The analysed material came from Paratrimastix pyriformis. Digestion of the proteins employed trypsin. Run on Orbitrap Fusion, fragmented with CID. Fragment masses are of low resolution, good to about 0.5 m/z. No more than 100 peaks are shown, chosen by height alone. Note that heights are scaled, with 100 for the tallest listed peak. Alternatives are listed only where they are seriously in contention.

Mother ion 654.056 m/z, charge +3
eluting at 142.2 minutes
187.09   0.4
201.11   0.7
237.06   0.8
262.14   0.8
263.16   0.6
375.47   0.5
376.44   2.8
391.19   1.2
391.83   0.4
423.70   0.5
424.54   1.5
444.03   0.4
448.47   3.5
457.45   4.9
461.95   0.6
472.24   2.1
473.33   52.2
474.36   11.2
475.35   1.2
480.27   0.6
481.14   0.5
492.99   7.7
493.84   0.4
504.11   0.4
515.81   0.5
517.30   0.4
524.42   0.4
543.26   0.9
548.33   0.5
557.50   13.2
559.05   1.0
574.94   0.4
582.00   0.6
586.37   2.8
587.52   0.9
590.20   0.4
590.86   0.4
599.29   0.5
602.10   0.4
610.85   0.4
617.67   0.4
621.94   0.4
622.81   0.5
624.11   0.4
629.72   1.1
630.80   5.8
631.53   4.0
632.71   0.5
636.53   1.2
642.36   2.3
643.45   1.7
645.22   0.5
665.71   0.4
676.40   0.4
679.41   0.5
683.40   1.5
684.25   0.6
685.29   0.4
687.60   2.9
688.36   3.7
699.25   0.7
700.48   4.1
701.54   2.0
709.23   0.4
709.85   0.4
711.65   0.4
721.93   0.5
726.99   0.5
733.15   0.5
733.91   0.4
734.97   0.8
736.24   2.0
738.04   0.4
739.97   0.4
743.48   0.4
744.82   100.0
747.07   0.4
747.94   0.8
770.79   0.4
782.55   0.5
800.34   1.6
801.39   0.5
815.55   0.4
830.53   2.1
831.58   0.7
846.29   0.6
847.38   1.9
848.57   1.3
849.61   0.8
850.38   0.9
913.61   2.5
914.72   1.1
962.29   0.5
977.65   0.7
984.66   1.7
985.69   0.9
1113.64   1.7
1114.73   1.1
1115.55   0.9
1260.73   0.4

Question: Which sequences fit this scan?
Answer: [TMT6plex]-LEAVGTLAEFNLPK[TMT6plex]
Confidence: almost certain

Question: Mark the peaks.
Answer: y1+ 376.44, y2+ 473.33, y3+ 586.37, y4+ 700.48, y9++ 631.53, b2+ 472.24, b4+ 642.36, b7+ 913.61, b7++ 457.45, b8++ 492.99, b9++ 557.50, b10++ 630.80, b11++ 688.36, y5-NH3+ 830.53, b7-H2O++ 448.47, y12++ or b12++ 744.82, y2+ iso1 474.36, y3+ iso1 587.52, y4+ iso1 701.54, y5-NH3+ iso1 831.58, b7+ iso1 914.72

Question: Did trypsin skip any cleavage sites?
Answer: None.

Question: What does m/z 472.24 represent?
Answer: The peak at m/z 472.24 is the ion b2+, which here means the first 2 residues (LE), charge 1+.

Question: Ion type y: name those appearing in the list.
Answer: y1, y2, y3, y4 and y9.